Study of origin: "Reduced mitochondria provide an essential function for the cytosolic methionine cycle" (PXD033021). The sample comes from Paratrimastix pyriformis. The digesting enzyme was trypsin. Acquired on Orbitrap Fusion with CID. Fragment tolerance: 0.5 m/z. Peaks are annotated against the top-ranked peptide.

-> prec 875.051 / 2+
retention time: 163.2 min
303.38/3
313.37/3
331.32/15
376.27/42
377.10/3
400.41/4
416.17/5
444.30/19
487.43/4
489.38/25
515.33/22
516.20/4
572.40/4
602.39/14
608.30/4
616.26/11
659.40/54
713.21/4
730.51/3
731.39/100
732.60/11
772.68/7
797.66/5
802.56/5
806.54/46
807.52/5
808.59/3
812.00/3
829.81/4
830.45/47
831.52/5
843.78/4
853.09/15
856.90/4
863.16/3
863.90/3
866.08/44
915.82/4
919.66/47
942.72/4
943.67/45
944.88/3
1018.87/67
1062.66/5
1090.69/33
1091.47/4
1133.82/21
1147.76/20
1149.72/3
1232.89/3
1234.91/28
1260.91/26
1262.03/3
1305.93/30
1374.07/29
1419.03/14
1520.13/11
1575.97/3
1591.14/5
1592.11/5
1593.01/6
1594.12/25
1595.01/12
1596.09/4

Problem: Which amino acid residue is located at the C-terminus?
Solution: Lysine, K.

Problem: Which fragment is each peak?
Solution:
303.38	a1+
331.32	b1+
376.27	y1+
377.10	y1+ M+1
444.30	b2+
487.43	a3+
489.38	y2+
515.33	b3+
516.20	b3+ M+1
602.39	y3+
616.26	b4+
659.40	y4+
731.39	b5+
802.56	a6+
806.54	y5+
807.52	y5+ M+1
830.45	b6+
831.52	b6+ M+1
866.08	precursor-H2O++
919.66	y6+
943.67	b7+
1018.87	y7+
1062.66	a8+
1090.69	b8+
1133.82	y8+
1147.76	b9+
1232.89	a10+
1234.91	y9+
1260.91	b10+
1262.03	b10+ M+1
1305.93	y10+
1374.07	b11+
1419.03	y11+

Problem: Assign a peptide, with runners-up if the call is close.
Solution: [TMT6plex]-TLATDVLFGLIK[TMT6plex]
Chance of being right: 0.99
Alternatives: -

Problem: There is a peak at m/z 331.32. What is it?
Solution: At m/z 331.32: b1+, corresponding to the first residue (T), charge 1+.

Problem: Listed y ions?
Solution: y1, y2, y3, y4, y5, y6, y7, y8, y9, y10 and y11.

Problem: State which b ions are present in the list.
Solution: b1, b2, b3, b4, b5, b6, b7, b8, b9, b10 and b11.

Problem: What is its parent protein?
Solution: RNA helicase (PAPYR_278, A0ABQ8UVB4), residues 1230 to 1241.